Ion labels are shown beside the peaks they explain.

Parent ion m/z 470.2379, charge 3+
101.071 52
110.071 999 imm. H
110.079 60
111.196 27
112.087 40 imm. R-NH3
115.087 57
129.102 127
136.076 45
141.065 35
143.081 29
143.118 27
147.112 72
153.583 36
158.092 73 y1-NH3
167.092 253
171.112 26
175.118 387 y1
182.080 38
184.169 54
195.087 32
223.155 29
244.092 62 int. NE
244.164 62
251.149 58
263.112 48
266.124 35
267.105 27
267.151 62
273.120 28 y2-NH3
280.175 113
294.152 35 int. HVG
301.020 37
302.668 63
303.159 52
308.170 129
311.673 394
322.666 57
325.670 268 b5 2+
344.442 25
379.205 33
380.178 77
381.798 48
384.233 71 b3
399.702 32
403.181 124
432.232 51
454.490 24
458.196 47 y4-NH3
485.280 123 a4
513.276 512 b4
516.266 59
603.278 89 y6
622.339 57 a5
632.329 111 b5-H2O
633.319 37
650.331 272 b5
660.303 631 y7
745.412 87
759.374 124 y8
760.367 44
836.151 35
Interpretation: RINEHVGGANADR (99%)
Theoretical neutral mass: 1407.6967 Da
Taxon: Nitrospira moscoviensis
Observed mass: 1407.692 Da
Residues the ladder does not order: R1-N3, G8-D12

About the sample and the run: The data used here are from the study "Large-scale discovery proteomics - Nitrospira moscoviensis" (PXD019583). In terms of species, the sample is from Nitrospira moscoviensis. Sample details: run type: fraction series; strain: M-1; genome: NZ_CP011801.1; material: cells; medium: NOB mineral salts medium with nitrite; setting: membrane bioreactor, steady state; extract: soluble protein fraction, high pH reversed-phase fractionated; fraction: high pH fraction 2. Proteolysis: trypsin. The experiment used Q Exactive as its mass spectrometer.